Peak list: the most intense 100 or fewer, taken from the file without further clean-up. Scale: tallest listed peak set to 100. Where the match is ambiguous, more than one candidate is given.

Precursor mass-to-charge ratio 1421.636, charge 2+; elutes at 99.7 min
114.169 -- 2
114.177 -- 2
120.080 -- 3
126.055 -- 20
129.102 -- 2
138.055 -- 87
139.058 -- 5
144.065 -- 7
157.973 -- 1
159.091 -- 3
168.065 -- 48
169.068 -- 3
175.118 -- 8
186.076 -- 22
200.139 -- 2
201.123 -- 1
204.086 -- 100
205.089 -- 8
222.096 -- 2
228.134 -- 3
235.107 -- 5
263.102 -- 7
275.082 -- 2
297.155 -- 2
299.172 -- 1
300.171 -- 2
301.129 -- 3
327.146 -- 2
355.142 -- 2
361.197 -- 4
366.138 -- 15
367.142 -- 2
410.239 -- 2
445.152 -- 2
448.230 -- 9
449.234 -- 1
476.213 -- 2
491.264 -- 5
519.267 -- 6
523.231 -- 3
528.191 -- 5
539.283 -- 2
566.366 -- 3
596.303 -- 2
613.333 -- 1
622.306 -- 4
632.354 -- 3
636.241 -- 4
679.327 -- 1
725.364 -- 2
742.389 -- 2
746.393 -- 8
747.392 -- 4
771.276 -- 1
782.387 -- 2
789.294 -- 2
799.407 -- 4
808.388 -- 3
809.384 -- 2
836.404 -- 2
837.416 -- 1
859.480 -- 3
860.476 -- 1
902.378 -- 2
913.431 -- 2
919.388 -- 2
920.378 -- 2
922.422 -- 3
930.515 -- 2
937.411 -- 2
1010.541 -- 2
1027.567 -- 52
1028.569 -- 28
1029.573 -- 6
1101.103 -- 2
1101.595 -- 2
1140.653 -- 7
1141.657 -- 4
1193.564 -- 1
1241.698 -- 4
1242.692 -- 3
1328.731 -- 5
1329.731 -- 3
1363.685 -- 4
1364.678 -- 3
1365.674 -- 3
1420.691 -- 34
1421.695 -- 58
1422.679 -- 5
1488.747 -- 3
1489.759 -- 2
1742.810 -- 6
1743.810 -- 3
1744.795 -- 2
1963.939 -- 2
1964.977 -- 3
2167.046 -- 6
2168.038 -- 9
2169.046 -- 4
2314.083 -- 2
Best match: no reliable match

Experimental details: Organisms in this study: Mycobacterium tuberculosis and Homo sapiens. Proteomic survey of sputum and blood plasma from people with active tuberculosis, latent tuberculosis and healthy individuals, aiming to find biomarkers that distinguish infection outcomes. Recorded for this sample: extract: FASP tryptic digest. The protease used was trypsin. Instrument and fragmentation method: Q Exactive, HCD.